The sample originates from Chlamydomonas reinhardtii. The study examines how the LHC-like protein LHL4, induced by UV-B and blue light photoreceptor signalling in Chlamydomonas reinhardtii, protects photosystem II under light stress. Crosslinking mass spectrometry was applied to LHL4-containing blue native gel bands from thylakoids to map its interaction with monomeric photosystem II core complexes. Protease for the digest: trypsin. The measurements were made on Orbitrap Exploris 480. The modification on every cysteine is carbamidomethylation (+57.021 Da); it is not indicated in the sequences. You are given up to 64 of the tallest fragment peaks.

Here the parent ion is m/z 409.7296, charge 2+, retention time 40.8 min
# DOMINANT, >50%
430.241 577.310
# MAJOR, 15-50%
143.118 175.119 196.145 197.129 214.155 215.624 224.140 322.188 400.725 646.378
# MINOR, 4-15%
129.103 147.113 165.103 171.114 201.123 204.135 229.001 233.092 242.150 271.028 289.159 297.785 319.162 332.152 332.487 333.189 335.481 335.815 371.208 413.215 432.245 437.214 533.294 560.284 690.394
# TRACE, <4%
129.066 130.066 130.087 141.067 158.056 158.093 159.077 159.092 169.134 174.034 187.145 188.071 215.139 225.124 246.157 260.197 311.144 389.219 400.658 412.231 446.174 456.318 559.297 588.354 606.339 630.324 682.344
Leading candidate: QLFPSAR, 0.99
Modified residues: none; Molecular formula: C37H59N11O10; Theoretical neutral mass: 817.4446 Da; Share of listed intensity explained: 58%; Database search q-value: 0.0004; Protein match: Zeta-carotene desaturase (CHLRE_07g314150v5, A8I647); Taxon: Chlamydomonas reinhardtii; Observed mass: 817.445 Da
Peak identities:
175.119 → y1
246.157 → y2
333.189 → y3
430.241 → y4
215.624 → y4++
577.310 → y5
289.159 → y5++
690.394 → y6
242.150 → b2
389.219 → b3
158.093 → y1-NH3
412.231 → y4-H2O
413.215 → y4-NH3
559.297 → y5-H2O
560.284 → y5-NH3
224.140 → b2-H2O
225.124 → b2-NH3
371.208 → b3-H2O
214.155 → a2
400.725 → precursor-H2O++
141.067 → SA-H2O internal
159.077 → SA internal